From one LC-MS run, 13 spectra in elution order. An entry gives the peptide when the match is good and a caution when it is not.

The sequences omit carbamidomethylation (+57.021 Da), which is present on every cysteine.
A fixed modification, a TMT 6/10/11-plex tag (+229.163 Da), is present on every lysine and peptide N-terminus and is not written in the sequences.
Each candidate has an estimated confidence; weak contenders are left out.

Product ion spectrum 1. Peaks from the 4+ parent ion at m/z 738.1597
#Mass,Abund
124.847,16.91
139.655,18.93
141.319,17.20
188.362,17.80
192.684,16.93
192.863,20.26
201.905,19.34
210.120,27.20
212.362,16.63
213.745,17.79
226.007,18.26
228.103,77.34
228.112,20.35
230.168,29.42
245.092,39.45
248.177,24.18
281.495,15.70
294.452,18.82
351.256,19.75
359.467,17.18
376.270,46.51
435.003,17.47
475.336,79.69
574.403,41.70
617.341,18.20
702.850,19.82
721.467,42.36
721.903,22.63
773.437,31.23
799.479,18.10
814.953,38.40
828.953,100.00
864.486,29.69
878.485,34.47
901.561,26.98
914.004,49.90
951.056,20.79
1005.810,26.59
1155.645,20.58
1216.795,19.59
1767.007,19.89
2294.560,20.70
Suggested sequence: KRGHVFEESQVAGTPM[+15.9949]FVVK
Confidence in the match: high
PTMs: oxidation on M16
Share of listed intensity explained: 37%
Protein match: Elongation factor 2 (Eef2, P58252)
Measured neutral mass: 2948.610 Da
Peak labels:
y1	376.27
y2	475.34
y3	574.40
y4	721.47
b10++	828.95
b11++	878.49
b12++	914.00
y6-CH4SO	901.56
whole tag	230.17

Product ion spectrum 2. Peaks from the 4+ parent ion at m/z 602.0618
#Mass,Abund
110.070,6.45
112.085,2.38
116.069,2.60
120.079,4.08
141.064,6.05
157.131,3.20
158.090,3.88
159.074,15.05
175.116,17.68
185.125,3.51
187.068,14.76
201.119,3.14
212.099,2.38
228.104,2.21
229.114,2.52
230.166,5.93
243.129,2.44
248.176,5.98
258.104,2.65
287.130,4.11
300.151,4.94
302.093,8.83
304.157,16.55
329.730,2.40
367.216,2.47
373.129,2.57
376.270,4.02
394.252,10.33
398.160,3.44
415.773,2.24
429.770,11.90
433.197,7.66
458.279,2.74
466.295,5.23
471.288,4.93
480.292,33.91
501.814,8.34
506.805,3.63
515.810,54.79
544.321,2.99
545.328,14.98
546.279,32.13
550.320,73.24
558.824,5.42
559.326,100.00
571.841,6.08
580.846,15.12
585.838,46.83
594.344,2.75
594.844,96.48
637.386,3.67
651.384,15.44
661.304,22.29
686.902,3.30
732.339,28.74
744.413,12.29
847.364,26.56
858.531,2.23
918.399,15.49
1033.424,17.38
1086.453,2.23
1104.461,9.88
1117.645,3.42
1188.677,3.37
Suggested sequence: KAEATASALADADADLEER
Confidence in the match: very high
PTMs: only the fixed ones
Share of listed intensity explained: 88%
Protein match: Charged multivesicular body protein 2a (Chmp2a, Q9DB34)
Measured neutral mass: 2404.218 Da
Peak labels:
y1	175.12
y2	304.16
y3	433.20
y4	546.28
y5	661.30
y6	732.34
y7	847.36
y8	918.40
y9	1033.42
y10	1104.46
b2++	329.73
b3++	394.25
b4	858.53
b4++	429.77
b5++	480.29
b6++	515.81
b7	1117.65
b7++	559.33
b8	1188.68
b8++	594.84
b9++	651.38
b10++	686.90
b11++	744.41
y1-NH3	158.09
y2-NH3	287.13
y10-H2O	1086.45
b5-H2O++	471.29
b6-H2O++	506.81
b7-H2O++	550.32
b8-H2O++	585.84
AS-H2O internal	141.06
AL-CO internal	157.13
AS internal	159.07
AL internal	185.13
AD internal	187.07
DL-CO internal	201.12
DL internal	229.11
LE internal	243.13
ADA internal	258.10
LAD internal	300.15
DAD internal	302.09
ADAD internal	373.13
imm(R-NH3)	112.09
whole tag	230.17

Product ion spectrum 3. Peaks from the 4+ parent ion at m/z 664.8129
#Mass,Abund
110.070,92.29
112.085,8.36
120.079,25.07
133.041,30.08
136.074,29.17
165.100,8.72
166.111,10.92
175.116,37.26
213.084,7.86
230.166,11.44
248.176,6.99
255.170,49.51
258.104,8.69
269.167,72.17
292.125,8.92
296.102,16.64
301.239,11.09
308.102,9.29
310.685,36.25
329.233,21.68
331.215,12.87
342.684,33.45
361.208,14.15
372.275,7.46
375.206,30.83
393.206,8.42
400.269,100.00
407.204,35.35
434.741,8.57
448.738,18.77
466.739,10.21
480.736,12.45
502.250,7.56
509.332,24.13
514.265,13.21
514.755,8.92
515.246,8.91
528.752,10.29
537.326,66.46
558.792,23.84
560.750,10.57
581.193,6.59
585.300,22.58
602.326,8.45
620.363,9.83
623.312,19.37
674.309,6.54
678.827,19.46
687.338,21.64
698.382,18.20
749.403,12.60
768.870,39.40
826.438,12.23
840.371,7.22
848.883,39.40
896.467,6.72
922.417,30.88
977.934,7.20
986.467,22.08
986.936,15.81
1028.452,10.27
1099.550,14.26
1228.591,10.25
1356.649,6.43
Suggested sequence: VAHM[+15.9949]EFCYQELCQLAAERR
Confidence in the match: very high
PTMs: oxidation on M4
Share of listed intensity explained: 80%
Protein match: Spectrin beta chain, non-erythrocytic 1 (Sptbn1, Q62261)
Measured neutral mass: 2655.222 Da
Peak labels:
y1	175.12
y2	331.22
y2++	166.11
y5	602.33
y8++	502.25
y9++	558.79
y10++	623.31
y11++	687.34
y12++	768.87
y13++	848.88
y14++	922.42
y15++	986.94
b1	329.23
b2	400.27
b3	537.33
b3++	269.17
b4++	342.68
b5++	407.20
b6++	480.74
b7++	560.75
y4-NH3	514.27
y5-NH3	585.30
y6-NH3	698.38
y7-NH3	826.44
y8-NH3	986.47
y9-NH3	1099.55
y10-NH3	1228.59
y11-NH3	1356.65
y11-NH3++	678.83
y13-NH3++	840.37
y15-H2O++	977.93
b4-CH4SO	620.36
b5-CH4SO	749.40
b6-CH4SO	896.47
a1	301.24
a2	372.28
a3	509.33
QE internal	258.10
YQ internal	292.13
FC internal	308.10
CYQE internal	581.19
imm(H)	110.07
imm(R-NH3)	112.09
imm(F)	120.08
imm(C(cam))	133.04
imm(Y)	136.07
whole tag	230.17

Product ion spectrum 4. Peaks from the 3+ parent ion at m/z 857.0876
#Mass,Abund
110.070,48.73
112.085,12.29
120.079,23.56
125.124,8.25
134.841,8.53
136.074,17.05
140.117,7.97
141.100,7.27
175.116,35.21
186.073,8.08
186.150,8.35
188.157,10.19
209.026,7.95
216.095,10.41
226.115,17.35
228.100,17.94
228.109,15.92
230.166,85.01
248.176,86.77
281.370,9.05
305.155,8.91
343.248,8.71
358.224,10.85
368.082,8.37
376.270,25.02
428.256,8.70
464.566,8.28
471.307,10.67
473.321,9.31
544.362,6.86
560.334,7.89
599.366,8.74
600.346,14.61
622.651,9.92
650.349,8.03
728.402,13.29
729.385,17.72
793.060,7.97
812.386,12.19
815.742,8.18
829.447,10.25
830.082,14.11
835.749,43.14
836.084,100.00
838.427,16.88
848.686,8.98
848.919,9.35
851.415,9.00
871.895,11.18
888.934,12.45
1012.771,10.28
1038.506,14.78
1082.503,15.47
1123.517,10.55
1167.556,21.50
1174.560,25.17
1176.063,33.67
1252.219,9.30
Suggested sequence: LQEEM[+15.9949]LQREEAESTLQSFR
Confidence in the match: high
PTMs: oxidation on M5
Share of listed intensity explained: 41%
Protein match: Vimentin (Vim, P20152)
Measured neutral mass: 2568.241 Da
Peak labels:
y1	175.12
y5	650.35
y7	838.43
y9	1038.51
y10	1167.56
b1	343.25
b2	471.31
b3	600.35
b4	729.39
y2-NH3	305.16
parent-CH4SO+++	835.75
parent-NH3+++	851.42
imm(R-NH3)	112.09
imm(F)	120.08
whole tag	230.17
parent-CH4SO+++ 13C	836.08

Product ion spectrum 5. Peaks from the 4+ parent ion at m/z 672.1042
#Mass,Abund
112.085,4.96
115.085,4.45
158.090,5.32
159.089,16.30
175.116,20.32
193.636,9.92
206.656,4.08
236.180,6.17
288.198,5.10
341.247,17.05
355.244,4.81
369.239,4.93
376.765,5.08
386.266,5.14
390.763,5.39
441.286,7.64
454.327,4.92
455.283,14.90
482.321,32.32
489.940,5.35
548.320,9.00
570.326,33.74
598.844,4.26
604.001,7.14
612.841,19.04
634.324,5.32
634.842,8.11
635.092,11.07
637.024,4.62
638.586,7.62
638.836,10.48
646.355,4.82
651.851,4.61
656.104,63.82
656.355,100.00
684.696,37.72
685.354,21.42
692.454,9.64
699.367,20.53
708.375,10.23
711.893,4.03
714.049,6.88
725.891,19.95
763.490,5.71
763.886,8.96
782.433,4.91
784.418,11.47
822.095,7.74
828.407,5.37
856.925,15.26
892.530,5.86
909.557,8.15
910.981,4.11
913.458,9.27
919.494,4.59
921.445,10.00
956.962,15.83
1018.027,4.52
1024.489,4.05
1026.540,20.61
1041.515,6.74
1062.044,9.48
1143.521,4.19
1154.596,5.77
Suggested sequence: RIPLAEWESRIQEVDAQM[+15.9949]LR
Confidence in the match: very high
PTMs: oxidation on M18
Share of listed intensity explained: 71%
Protein match: Cytochrome b-c1 complex subunit 1, mitochondrial (Uqcrc1, Q9CZ13)
Measured neutral mass: 2684.388 Da
Peak labels:
y1	175.12
y2	288.20
y5	634.32
b1	386.27
b1++	193.64
b4++	355.24
b5++	390.76
b6	909.56
b6++	455.28
b7++	548.32
b8++	612.84
b9++	656.36
b10+++	489.94
b13++	919.49
b14+++	646.36
b15++	1026.54
b15+++	684.70
b16+++	708.38
y1-NH3	158.09
y5-CH4SO	570.33
y6-CH4SO	685.35
y7-CH4SO	784.42
y8-CH4SO	913.46
y9-CH4SO	1041.52
y10-CH4SO	1154.60
b2-NH3	482.32
b4-NH3	692.45
b5-NH3	763.49
b6-NH3	892.53
b10-NH3++	725.89
b11-NH3++	782.43
b13-NH3++	910.98
b15-NH3++	1018.03
parent-CH4SO++++	656.10
imm(R-NH3)	112.09
imm(W)	159.09

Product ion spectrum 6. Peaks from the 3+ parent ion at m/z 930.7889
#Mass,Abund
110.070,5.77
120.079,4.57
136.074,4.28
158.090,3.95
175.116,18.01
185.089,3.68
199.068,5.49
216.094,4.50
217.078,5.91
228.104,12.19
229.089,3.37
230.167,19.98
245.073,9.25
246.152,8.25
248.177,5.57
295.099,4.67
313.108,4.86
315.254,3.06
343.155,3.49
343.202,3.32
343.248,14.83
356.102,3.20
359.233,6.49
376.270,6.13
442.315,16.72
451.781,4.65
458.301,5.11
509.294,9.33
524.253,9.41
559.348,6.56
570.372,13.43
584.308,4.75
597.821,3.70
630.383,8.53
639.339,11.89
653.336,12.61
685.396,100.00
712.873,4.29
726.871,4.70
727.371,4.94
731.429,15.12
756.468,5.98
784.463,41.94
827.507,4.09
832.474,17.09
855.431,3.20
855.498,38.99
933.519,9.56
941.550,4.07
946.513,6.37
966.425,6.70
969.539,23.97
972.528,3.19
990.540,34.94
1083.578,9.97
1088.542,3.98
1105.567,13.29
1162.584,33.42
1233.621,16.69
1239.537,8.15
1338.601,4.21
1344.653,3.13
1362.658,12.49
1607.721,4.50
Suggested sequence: TKVDDCQFVCIAQQDYWR
Confidence in the match: high
PTMs: only the fixed ones
Share of listed intensity explained: 16%
Protein match: Rap guanine nucleotide exchange factor (GEF) 6 (Rapgef6, Q5NCJ1)
Measured neutral mass: 2789.345 Da
Peak labels:
y1	175.12
y3	524.25
y7	966.43
y9	1239.54
y10	1338.60
b4++	451.78
b5++	509.29
b7++	653.34
b8++	726.87
y1-NH3	158.09
imm(F)	120.08
imm(Y)	136.07
whole tag	230.17
b8++ 13C	727.37

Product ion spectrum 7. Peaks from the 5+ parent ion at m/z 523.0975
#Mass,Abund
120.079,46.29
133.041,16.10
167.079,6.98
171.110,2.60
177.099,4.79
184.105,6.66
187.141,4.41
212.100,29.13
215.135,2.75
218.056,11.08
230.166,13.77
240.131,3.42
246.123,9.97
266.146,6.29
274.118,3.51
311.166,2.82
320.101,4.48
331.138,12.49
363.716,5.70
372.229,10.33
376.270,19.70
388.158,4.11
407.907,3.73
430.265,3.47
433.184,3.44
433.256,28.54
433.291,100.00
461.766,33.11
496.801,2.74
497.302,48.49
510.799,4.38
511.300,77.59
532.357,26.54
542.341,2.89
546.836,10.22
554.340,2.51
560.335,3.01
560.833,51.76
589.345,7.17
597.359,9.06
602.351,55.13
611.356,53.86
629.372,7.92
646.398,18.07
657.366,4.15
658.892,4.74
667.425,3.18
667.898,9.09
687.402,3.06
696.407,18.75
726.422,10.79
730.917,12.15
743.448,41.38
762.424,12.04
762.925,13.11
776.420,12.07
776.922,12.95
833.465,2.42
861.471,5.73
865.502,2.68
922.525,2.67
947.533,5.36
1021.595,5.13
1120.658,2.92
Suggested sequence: YKDGVVTIGCIGFPNVGK
Confidence in the match: very high
PTMs: only the fixed ones
Share of listed intensity explained: 82%
Protein match: Guanine nucleotide-binding protein-like 1 (Gnl1, P36916)
Measured neutral mass: 2610.451 Da
Peak labels:
y1	376.27
y2	433.29
y3	532.36
y4	646.40
y5	743.45
y5++	372.23
y7	947.53
b3	865.50
b3++	433.26
b4	922.53
b4++	461.77
b5	1021.60
b5++	511.30
b6	1120.66
b6++	560.83
b7++	611.36
b8++	667.90
b9++	696.41
b10++	776.42
b12++	861.47
y4-NH3	629.37
y5-NH3	726.42
y5-NH3++	363.72
b7-H2O++	602.35
b8-H2O++	658.89
b9-H2O++	687.40
IG internal	171.11
PN-CO internal	184.11
TI-CO internal	187.14
PN internal	212.10
TI internal	215.14
GC internal	218.06
CI-CO internal	246.12
CI internal	274.12
PNV internal	311.17
IGC internal	331.14
GCIG internal	388.16
imm(F)	120.08
imm(C(cam))	133.04
whole tag	230.17
b10++ 13C	776.92

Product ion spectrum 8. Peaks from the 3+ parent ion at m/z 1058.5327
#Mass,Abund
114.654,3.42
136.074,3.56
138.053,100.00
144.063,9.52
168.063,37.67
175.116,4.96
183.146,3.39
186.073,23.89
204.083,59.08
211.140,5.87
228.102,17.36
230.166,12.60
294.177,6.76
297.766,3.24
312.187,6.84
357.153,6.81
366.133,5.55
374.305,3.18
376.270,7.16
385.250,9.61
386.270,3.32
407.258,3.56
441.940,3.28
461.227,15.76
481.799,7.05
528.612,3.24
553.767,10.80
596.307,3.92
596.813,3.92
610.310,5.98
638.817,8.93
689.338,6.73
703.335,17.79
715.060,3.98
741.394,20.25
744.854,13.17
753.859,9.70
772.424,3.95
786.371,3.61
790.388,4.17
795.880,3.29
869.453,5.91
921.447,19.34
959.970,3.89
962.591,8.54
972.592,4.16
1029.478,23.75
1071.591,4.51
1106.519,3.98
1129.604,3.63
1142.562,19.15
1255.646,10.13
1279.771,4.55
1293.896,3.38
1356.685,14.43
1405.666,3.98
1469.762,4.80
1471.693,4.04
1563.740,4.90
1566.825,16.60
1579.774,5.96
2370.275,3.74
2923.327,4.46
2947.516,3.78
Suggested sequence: RQYEDQGLGETTPLTIICQPMQPLR
Confidence in the match: very high
PTMs: only the fixed ones
Share of listed intensity explained: 42%
Protein match: Ubiquitin-associated and SH3 domain-containing protein B (Ubash3b, Q8BGG7)
Measured neutral mass: 3172.576 Da
Peak labels:
y1	175.12
y3	385.25
y6	741.39
y7	869.45
y8	1029.48
y9	1142.56
y10	1255.65
y11	1356.69
y12	1469.76
y13	1566.83
b5	921.45
b5++	461.23
b7	1106.52
b7++	553.77
b8++	610.31
b9++	638.82
b10	1405.67
b10++	703.34
b11++	753.86
b15++	959.97
b11-H2O++	744.85
TPL-H2O internal	294.18
TPL internal	312.19
QPM internal	357.15
imm(Y)	136.07
whole tag	230.17

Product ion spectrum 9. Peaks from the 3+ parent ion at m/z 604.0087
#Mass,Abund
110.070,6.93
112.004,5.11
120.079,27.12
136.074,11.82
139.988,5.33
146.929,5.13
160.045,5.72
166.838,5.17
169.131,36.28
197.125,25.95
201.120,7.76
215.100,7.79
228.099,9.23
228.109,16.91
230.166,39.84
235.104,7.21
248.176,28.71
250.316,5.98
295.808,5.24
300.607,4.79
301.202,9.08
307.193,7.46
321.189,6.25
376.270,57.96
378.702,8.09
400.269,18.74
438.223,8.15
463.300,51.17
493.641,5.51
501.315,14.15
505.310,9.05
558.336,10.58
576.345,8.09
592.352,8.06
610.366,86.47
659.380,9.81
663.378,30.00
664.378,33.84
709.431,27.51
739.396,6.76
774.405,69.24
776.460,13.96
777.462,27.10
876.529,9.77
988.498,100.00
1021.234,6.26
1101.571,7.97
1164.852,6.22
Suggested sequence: AVTGTDVDIVFSK
Confidence in the match: very high
PTMs: only the fixed ones
Share of listed intensity explained: 61%
Protein match: Tubulin polymerization-promoting protein family member 3 (Tppp3, Q9CRB6)
Measured neutral mass: 1809.004 Da
Peak labels:
y1	376.27
y2	463.30
y3	610.37
y4	709.43
b1	301.20
b2	400.27
b3	501.32
b4	558.34
b5	659.38
b6	774.41
b8	988.50
b9	1101.57
y3-H2O	592.35
VT internal	201.12
DV internal	215.10
FS internal	235.10
imm(F)	120.08
whole tag	230.17

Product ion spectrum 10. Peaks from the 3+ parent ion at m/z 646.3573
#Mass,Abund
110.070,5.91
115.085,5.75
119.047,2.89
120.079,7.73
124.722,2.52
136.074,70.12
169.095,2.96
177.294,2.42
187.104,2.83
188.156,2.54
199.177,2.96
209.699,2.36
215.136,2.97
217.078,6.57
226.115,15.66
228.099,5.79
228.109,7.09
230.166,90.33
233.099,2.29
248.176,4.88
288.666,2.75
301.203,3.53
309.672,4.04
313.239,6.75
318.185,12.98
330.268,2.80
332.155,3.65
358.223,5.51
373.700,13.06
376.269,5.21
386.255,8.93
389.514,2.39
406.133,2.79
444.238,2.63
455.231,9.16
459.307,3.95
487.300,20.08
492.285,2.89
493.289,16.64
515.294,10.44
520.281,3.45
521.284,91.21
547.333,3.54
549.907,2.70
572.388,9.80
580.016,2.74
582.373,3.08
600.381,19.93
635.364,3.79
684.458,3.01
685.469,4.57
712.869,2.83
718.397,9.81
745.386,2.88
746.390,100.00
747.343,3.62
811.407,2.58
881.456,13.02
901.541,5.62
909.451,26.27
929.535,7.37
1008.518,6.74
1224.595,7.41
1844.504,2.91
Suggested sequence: not identified
Measured neutral mass: 1936.050 Da

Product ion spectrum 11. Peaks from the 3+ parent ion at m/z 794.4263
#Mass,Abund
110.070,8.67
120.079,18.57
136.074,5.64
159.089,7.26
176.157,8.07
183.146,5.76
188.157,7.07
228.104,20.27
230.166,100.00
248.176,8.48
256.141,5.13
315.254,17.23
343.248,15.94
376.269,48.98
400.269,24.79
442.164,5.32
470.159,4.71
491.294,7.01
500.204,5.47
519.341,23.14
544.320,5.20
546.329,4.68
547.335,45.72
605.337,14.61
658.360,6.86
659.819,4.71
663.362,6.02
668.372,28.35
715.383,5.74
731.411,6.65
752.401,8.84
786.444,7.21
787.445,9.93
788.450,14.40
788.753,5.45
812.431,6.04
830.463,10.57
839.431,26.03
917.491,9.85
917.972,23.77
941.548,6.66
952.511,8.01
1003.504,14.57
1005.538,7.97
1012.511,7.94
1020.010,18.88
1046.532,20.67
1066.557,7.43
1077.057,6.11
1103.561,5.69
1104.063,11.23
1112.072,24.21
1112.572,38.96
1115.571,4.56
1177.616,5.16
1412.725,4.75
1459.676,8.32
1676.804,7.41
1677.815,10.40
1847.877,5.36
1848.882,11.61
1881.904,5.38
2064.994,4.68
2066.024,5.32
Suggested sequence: IGFPWSEIRNISFNDK
Confidence in the match: very high
PTMs: only the fixed ones
Share of listed intensity explained: 62%
Measured neutral mass: 2380.257 Da
Peak labels:
y1	376.27
y2	491.29
y3	605.34
y4	752.40
y5	839.43
y6	952.51
y7	1066.56
y9++	668.37
y13++	917.97
y15++	1020.01
b1	343.25
b2	400.27
b3	547.34
b5	830.46
b6	917.49
b7	1046.53
b9++	658.36
b10++	715.38
b15++	1003.50
b10-NH3	1412.73
a1	315.25
a3	519.34
parent-NH3+++	788.75
PWSE internal	500.20
imm(F)	120.08
imm(W)	159.09
whole tag	230.17

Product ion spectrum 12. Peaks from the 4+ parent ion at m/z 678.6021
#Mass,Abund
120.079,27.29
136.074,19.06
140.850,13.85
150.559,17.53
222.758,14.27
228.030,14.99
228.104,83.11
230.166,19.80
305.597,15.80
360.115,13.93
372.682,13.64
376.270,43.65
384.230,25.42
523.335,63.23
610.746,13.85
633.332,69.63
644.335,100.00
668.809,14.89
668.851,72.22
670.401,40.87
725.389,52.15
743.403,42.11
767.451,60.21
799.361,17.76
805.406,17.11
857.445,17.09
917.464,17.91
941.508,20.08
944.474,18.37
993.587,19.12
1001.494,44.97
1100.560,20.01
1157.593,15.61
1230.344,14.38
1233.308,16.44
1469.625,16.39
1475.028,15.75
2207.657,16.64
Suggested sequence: VEGEVNSGVGQDGSLLSSPFFK
Confidence in the match: very high
PTMs: only the fixed ones
Share of listed intensity explained: 52%
Protein match: Predicted gene, 58354 (Gm58354, A0AAQ4VMW9)
Measured neutral mass: 2710.379 Da
Peak labels:
y1	376.27
y2	523.34
y3	670.40
y4	767.45
y4++	384.23
y6	941.51
b4	644.34
b5	743.40
b6	857.45
b7	944.47
b8	1001.49
b9	1100.56
b5-H2O	725.39
imm(F)	120.08
whole tag	230.17

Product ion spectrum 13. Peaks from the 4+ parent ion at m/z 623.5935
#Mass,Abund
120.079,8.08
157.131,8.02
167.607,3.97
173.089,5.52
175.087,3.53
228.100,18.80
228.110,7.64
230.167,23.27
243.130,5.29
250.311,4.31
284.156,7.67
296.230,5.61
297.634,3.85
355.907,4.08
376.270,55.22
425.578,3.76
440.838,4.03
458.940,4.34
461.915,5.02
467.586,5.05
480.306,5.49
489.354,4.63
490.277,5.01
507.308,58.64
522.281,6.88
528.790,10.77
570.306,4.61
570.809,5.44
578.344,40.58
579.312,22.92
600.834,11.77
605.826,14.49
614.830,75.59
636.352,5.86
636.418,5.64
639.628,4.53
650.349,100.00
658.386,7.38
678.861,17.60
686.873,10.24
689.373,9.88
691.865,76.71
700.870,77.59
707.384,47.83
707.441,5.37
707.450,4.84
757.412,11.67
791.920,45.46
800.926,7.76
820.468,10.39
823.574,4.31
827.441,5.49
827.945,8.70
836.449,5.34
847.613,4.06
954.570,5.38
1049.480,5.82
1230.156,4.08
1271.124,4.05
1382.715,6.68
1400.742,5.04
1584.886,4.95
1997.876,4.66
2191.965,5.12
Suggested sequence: DRLLAEETAATISAIEAMK
Confidence in the match: very high
PTMs: only the fixed ones
Share of listed intensity explained: 76%
Measured neutral mass: 2490.345 Da
Peak labels:
y1	376.27
y2	507.31
y3	578.34
y4	707.38
y5	820.47
b7++	528.79
b8++	579.31
b9++	614.83
b10++	650.35
b11	1400.74
b11++	700.87
b12++	757.41
b13++	800.93
b14++	836.45
y2-NH3	490.28
y4-H2O	689.37
b8-H2O++	570.31
b9-H2O++	605.83
b11-H2O	1382.72
b11-H2O++	691.87
b13-H2O++	791.92
b14-H2O++	827.44
TA internal	173.09
IE internal	243.13
whole tag	230.17
b8-H2O++ 13C	570.81
b14-H2O++ 13C	827.95

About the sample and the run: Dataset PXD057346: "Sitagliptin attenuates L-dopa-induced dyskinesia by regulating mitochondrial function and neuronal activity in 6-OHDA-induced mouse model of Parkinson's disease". The analysed material came from Mus musculus. Sample conditions: run type: fraction series; material: striatum; mixed conditions: vehicle + L-dopa and sitagliptin + L-dopa; fraction: fraction 03. The peptides result from digestion with trypsin. Fragmentation by HCD; spectra measured on Orbitrap Exploris 240.